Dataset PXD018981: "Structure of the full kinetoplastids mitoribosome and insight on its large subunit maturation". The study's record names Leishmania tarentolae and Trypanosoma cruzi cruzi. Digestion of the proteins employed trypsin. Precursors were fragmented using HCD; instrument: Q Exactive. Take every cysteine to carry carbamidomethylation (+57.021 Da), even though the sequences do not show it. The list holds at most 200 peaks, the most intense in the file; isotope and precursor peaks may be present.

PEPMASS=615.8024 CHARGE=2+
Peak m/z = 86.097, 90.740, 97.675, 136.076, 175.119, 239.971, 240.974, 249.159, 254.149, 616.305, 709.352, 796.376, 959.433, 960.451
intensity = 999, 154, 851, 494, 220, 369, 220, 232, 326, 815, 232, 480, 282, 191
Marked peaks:
m/z 86.10: imm L/I
m/z 136.08: imm Y
m/z 796.38: y8
m/z 254.15: b3-18
m/z 959.43: y9
m/z 709.35: y7
m/z 175.12: y1
Peptide: ASLYSSSTTASR (confidence 0.90)
Modifications: none
Chemical formula: C50H83N15O21
Cleavages seen: 4 of 11
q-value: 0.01
Source protein: Uncharacterized protein (LtaPh_3657500, A0A640KWB6)
Residues: 361-372
Species: Leishmania tarentolae
Measured neutral mass: 1229.590 Da
Stretches of unproven order: A1-L3, S6-S11